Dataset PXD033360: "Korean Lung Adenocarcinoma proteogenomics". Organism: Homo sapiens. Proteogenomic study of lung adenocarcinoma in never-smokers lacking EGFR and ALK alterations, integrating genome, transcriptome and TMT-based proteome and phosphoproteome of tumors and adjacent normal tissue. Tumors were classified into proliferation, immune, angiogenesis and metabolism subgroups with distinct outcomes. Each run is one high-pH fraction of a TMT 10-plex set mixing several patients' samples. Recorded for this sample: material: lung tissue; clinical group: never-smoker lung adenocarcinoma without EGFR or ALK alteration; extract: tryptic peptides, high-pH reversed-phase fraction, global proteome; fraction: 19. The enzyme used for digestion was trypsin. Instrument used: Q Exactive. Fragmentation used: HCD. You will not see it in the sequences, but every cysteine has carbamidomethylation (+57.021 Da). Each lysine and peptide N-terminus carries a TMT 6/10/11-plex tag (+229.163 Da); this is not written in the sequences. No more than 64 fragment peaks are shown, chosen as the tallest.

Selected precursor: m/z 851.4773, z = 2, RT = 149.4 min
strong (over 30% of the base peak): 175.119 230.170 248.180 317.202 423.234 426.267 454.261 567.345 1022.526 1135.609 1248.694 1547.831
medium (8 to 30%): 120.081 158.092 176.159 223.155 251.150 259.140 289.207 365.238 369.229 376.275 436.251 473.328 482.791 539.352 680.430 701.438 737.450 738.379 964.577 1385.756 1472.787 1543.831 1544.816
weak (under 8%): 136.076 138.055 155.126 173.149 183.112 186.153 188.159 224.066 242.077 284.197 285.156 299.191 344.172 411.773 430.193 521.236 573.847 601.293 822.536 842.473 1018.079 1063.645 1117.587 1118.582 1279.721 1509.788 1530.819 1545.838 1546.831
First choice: SHLLGINVTDFTR
Conf.: confident
Elemental formula: C73[13C]4H125N20[15N]O22
Precursor mass error: -0.7 ppm
Intensity explained: 71%
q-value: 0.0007
Protein: Myosin-9 (MYH9, P35579)
Organism: Homo sapiens
Measured neutral mass: 1700.940 Da
Peptide ends: one end was not made by the enzyme
Assignments:
175.119,y(1)+
423.234,y(3)+
738.379,y(6)+
1022.526,y(9)+
1135.609,y(10)+
1248.694,y(11)+
1385.756,y(12)+
317.202,b(1)+
454.261,b(2)+
567.345,b(3)+
680.430,b(4)+
737.450,b(5)+
964.577,b(7)+
482.791,b(7)++
1063.645,b(8)+
1279.721,b(10)+
158.092,y(1)-NH3+
259.140,y(2)-NH3+
521.236,y(4)-NH3+
1118.582,y(10)-NH3+
436.251,b(2)-H2O+
573.847,b(9)-H2O++
289.207,a(1)+
426.267,a(2)+
539.352,a(3)+
842.473,prec-H2O++
223.155,int(HL-CO)
251.150,int(HL)
284.197,int(LLG)
285.156,int(GIN)
430.193,int(NVTD)
120.081,immonium F
230.170,whole tag